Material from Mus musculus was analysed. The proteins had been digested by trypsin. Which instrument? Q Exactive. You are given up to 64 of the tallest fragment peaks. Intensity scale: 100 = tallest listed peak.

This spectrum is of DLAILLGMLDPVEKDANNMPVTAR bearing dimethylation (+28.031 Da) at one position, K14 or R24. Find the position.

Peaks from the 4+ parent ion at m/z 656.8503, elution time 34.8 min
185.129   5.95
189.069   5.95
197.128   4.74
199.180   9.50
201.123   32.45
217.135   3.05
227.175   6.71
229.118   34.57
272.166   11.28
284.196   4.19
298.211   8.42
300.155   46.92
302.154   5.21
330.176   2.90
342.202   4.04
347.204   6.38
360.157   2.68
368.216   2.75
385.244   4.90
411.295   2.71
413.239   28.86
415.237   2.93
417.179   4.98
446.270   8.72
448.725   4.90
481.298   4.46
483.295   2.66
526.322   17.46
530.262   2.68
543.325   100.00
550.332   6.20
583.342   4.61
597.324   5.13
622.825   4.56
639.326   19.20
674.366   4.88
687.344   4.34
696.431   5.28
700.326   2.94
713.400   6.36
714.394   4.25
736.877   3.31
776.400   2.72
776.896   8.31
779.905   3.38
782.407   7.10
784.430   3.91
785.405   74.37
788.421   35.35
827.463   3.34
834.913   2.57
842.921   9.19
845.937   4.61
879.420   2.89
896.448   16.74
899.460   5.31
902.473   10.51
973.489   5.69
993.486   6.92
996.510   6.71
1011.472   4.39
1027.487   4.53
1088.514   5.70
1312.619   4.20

y3 at 347.204, y4 at 446.270 and y5 at 543.325 will fit K14 but will not fit R24. The modification is on K14: DLAILLGMLDPVEK(me2)DANNMPVTAR.

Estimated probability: 90%
Fragment assignments:
internal LA: 185.13
internal GM: 189.07
internal PV: 197.13
internal IL-CO: 199.18
a2: 201.12
internal IL: 227.18
b2: 229.12
y5 2+: 272.17
internal LLG: 284.20
internal LAI: 298.21
b3: 300.16
internal LGM: 302.15
y3-NH3: 330.18
y3: 347.20
internal MLD: 360.16
a4: 385.24
internal LAIL: 411.30
b4: 413.24
internal LLGM: 415.24
internal GMLD: 417.18
y4: 446.27
b5: 526.32
y5: 543.33
internal PVEK(me2)D: 597.32
y11 2+: 622.83
y6: 674.37
y12 2+: 687.34
b7: 696.43
y13 2+: 736.88
y14-H2O 2+: 776.40
y14-NH3 2+: 776.90
y14 2+: 785.41
b8: 827.46
y15 2+: 842.92
y16 2+: 899.46
y9: 973.49
y18 2+: 993.49
y10: 1088.51